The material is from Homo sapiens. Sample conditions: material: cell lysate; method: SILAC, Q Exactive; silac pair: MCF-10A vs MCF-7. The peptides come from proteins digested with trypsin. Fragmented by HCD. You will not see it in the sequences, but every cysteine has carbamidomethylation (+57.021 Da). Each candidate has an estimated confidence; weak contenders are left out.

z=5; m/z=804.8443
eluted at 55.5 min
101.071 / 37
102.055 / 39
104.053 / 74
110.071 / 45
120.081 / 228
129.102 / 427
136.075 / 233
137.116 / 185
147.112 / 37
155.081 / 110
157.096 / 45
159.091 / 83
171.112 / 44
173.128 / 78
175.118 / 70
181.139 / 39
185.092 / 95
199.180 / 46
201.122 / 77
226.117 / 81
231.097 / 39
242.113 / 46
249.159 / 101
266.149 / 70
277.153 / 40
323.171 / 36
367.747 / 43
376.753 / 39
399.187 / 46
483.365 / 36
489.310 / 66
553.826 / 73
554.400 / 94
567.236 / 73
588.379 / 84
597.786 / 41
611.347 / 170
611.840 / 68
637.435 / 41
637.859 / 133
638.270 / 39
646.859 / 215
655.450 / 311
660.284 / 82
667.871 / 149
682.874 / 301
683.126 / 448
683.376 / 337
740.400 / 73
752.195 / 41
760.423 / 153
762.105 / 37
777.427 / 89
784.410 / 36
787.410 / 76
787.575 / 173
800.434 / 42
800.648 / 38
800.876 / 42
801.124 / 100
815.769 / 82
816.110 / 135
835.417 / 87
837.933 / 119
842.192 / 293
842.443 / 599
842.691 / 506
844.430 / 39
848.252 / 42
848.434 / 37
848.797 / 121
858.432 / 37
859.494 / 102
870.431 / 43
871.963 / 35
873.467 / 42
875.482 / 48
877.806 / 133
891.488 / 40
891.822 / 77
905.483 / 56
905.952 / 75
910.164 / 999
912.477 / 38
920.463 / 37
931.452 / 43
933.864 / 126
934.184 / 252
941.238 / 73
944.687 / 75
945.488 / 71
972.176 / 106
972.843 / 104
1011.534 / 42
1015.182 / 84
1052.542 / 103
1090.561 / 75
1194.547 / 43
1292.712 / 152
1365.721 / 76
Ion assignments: 175.118 -> y(1) +R, 588.379 -> y(5), 760.423 -> y(7) +GD, 859.494 -> y(8) +V, 667.871 -> y(12)(2+), 777.427 -> y(21)(3+), 815.769 -> y(22)(3+) +D, 848.797 -> y(23)(3+) +V, 877.806 -> y(24)(3+) +S, 910.164 -> y(25)(3+) +P, 972.176 -> y(27)(3+) +DA, 1015.182 -> y(28)(3+) +E, 129.102 -> b(2)(2+) +KK, 483.365 -> b(4) +IL, 554.400 -> b(5) +A, 655.450 -> b(6) +T, 376.753 -> b(7)(2+) +P, 489.310 -> b(9)(2+) +PQ, 553.826 -> b(10)(2+) +E, 611.347 -> b(11)(2+) +D, 1292.712 -> b(12) +A, 646.859 -> b(12)(2+), 873.467 -> y(16)-17(2+), 637.435 -> b(6)-18, 367.747 -> b(7)-18(2+), 637.859 -> b(12)-18(2+), 323.171 -> int. PPQ, 399.187 -> int. PSVD, 567.236 -> int. PPQED, 638.270 -> int. PPQEDA, 101.071 -> imm(Q), 102.055 -> imm(E), 104.053 -> imm(M), 136.075 -> imm(Y), 816.110 -> y(22)(3+) 13C
Match: KKILATPPQEDAPSVDIANIRMPSLPSYKVGDKIATR
ID confidence: firm, 99%
Mods: none; Chemical formula: C178H299N49O54S; Error: -0.7 ppm; Protein: Transketolase (TKT, P29401); Protein positions: 282-318; Organism: Homo sapiens; Measured neutral mass: 4019.185 Da